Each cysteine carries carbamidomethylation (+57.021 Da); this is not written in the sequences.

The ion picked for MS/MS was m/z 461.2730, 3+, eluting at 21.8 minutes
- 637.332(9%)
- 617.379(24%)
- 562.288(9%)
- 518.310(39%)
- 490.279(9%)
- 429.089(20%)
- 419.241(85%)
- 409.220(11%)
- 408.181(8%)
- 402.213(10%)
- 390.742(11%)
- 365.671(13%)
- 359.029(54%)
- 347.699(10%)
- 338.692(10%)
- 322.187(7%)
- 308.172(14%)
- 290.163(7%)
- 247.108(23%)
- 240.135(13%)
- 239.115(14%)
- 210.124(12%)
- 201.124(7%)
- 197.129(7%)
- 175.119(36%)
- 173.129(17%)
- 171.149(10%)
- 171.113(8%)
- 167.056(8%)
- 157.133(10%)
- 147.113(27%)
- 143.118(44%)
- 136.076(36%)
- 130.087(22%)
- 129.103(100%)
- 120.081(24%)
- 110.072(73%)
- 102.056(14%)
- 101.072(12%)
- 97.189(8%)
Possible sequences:
1. AVHTVEKVVPFR - 0.99
Mods: none
Calculated monoisotopic mass: 1380.7878 Da
Matched intensity: 54%
Bonds covered: 9 of 11
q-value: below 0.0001
Protein match: Vitellogenin B (A0A4Y5R7W2)
Residues: 1301-1312
Precursor neutral mass: 1380.797 Da
Order not fixed by the main ion series: A1-V2, V5-E6
Fragment annotation: y1 (175.119), y2 (322.187), y3 (419.241), y3(2+) (210.124), y4 (518.310), y5 (617.379), b2 (171.113), b3 (308.172), b4 (409.220), b6 (637.332), y3-NH3 (402.213), b3-H2O (290.163), b5-H2O (490.279), a2 (143.118), TV-CO internal (173.129), VP internal (197.129), TV internal (201.124), HT internal (239.115), E immonium (102.056), H immonium (110.072), F immonium (120.081)

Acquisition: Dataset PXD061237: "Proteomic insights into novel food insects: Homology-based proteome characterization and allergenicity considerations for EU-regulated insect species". Six edible insect species were profiled by nanoflow LC-MS/MS to build homology-based protein databases and detect allergens. The design compares species rather than treatments. The sample: material: dried whole insect powder. For digestion, trypsin was used. The spectra were recorded on Q Exactive HF.